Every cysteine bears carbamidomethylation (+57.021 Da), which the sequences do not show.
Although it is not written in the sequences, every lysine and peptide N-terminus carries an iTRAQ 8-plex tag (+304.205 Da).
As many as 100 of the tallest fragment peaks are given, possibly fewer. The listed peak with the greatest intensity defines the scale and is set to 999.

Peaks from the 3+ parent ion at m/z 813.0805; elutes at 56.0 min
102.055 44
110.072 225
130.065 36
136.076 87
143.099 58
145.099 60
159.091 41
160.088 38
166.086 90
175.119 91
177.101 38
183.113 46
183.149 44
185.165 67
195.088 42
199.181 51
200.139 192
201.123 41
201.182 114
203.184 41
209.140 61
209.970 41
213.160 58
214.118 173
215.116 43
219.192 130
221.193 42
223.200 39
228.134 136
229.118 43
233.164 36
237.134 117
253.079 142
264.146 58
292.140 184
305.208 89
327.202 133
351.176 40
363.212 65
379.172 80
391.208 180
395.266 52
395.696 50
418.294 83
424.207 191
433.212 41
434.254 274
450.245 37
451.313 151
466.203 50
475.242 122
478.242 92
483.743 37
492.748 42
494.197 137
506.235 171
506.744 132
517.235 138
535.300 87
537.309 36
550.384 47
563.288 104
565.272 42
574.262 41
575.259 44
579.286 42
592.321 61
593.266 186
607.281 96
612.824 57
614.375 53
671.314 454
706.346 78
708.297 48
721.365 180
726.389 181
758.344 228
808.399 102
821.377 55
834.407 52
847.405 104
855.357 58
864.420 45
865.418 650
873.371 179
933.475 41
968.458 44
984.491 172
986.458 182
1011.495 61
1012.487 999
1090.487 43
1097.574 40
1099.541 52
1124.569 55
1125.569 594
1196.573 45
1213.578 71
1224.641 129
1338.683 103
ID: ETGESGFLVNLIDSPGHVDF
ID confidence: high, 99%
Elemental formula: C102[13C]7H165N26[15N]O36
Theoretical neutral mass: 2436.2116 Da
Precursor mass error: +3.3 ppm
Share of listed intensity explained: 63%
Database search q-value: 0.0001
Specificity: one end was not made by the enzyme
Residues the ladder does not order: H17-D19
Fragment annotation:
imm E 102.055
imm H 110.072
y1 166.086
int. LV-CO 185.165
int. GH 195.088
int. NL-CO 200.139
int. ID-CO 201.123
int. HV-CO 209.140
int. LV 213.160
int. VN 214.118
int. NL 228.134
int. ID 229.118
int. HV 237.134
int. PGH 292.140
int. LVN 327.202
int. SPGH 379.172
int. PGHV 391.208
b1 434.254
int. PGHVD 506.235
y4 517.235
b2 535.300
y5 574.262
b3 592.321
y6 671.314
b4 721.365
y7 758.344
b5 808.399
b6-H2O 847.405
y8-H2O 855.357
b6 865.418
y8 873.371
a7 984.491
y9 986.458
b7 1012.487
a8 1097.574
y10 1099.541
b8 1125.569
y11 1213.578
b9 1224.641
b10 1338.683

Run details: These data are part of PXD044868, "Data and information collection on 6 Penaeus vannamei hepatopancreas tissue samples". Material from Penaeus vannamei was analysed. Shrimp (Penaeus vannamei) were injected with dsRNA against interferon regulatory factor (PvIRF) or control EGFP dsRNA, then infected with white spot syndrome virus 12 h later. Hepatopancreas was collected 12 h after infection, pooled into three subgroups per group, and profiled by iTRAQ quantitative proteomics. Conditions of this sample: material: hepatopancreas; treatment: white spot syndrome virus infection; time: 12 h post infection. Digestion: trypsin. MS instrument: Q Exactive HF.